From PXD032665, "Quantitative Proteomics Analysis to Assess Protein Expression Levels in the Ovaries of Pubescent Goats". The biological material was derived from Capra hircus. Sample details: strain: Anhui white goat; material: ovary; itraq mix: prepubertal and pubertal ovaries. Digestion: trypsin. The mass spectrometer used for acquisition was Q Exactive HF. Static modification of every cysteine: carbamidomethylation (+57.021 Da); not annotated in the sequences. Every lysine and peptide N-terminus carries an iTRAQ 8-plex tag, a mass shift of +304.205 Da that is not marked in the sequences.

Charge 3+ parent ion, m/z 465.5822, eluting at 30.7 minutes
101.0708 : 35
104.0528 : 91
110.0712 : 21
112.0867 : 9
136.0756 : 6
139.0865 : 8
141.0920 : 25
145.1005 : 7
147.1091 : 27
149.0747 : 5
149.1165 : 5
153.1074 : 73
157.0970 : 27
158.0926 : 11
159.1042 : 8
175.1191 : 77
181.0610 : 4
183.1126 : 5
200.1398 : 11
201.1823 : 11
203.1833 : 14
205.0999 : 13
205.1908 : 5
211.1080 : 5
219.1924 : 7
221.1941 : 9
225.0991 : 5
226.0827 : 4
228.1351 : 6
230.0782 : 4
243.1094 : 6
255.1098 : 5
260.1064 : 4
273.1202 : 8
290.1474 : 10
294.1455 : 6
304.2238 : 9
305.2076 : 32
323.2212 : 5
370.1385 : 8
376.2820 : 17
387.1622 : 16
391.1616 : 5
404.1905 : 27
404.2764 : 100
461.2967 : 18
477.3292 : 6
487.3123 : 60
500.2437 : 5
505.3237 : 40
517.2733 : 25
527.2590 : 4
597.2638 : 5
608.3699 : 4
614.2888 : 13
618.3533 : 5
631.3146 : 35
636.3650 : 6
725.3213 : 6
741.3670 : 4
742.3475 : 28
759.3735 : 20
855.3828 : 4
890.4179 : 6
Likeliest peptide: VTMQNLNDR
Est. probability: 0.99
Molecular formula: C50[13C]7H99N18[15N]O19S; Mass error: -3.1 ppm; Intensity explained: 63%; Order not shown by the fragments: none
Peaks accounted for:
- b1, 404.2764
- immonium M, 104.0528
- y1, 175.1191
- b2-H2O, 487.3123
- b2, 505.3237
- y5, 631.3146
- immonium Q, 101.0708
- y6-NH3, 742.3475
- y3, 404.1905
- y4, 517.2733
- y6, 759.3735
- a1, 376.2820
- y3-NH3, 387.1622
- y5-NH3, 614.2888
- y1-NH3, 158.0926
- int(NL-CO), 200.1398
- y2, 290.1474
- immonium R-NH3, 112.0867
- y2-NH3, 273.1202
- a2, 477.3292
- y7, 890.4179
- b3, 636.3650
- int(NL), 228.1351
- int(QN), 243.1094
- b3-H2O, 618.3533
- y4-NH3, 500.2437
- int(MQ), 260.1064
- int(ND), 230.0782
- y6-H2O, 741.3670
- a3, 608.3699